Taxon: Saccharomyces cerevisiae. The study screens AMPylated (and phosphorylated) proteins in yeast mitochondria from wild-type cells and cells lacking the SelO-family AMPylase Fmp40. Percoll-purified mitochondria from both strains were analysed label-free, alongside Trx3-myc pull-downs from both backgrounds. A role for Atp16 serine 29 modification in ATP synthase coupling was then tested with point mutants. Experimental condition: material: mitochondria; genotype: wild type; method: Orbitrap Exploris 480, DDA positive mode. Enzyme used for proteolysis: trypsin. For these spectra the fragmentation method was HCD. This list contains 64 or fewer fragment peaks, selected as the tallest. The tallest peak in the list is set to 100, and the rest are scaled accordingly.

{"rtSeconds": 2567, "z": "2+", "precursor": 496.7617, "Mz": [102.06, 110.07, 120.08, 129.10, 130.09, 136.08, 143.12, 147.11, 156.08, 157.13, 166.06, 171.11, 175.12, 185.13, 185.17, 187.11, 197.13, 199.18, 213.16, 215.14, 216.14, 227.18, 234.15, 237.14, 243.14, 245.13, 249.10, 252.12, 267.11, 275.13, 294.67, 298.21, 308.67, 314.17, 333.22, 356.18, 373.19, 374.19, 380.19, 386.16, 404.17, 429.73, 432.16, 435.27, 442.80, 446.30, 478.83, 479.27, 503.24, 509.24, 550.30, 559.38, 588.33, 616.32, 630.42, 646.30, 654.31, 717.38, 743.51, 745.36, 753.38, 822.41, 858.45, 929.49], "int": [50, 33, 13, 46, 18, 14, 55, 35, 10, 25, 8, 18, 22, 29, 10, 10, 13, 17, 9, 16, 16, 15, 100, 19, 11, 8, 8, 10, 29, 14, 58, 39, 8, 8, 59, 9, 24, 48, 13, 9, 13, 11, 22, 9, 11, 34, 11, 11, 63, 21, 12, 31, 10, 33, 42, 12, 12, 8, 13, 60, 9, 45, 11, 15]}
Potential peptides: {"GLGGSADFLR": "50%"}
Measured neutral mass: 991.509 Da
Assigned peaks: immonium F (120.08), a2 (143.12), b2 (171.11), y1 (175.12), y7-18^2 (374.19), y3 (435.27), y4 (550.30), y8 (822.41)